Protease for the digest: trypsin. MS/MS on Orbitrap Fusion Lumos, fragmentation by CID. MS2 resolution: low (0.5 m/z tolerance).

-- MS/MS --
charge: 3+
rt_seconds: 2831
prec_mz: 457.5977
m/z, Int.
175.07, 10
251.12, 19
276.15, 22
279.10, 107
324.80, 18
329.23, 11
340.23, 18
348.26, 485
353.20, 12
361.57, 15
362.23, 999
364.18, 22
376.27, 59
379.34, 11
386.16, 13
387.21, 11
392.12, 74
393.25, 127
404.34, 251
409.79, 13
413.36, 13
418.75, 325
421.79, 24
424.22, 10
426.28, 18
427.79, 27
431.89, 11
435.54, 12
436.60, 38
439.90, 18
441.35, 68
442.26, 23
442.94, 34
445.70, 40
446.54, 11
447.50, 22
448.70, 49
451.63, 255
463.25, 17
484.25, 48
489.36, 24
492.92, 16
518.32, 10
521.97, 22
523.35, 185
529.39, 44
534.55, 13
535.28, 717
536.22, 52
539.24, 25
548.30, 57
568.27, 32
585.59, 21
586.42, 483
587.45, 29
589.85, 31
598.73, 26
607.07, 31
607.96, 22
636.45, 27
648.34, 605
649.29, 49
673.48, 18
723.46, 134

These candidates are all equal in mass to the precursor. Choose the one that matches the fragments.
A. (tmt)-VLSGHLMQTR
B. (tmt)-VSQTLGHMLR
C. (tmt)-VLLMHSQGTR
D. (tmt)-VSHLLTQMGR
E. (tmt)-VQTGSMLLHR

The answer is A. Series b and y, matched ions: 19 for A, 7 for B, 7 for C, 6 for D and 4 for E.

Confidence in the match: 99%
Peak identities: y_2 (276.15) | y_3 (404.34) | y_4 (535.28) | y_5 (648.34) | y_6²⁺ (393.25) | y_7²⁺ (421.79) | y_9²⁺ (521.97) | y_9³⁺ (348.26) | b_3 (529.39) | b_4 (586.42) | b_5 (723.46) | b_5²⁺ (362.23) | b_6²⁺ (418.75) | b_8²⁺ (548.30) | prec-H2O³⁺ (451.63) | y_4 13C (536.22) | b_4 13C (587.45) | y_5 13C (649.29)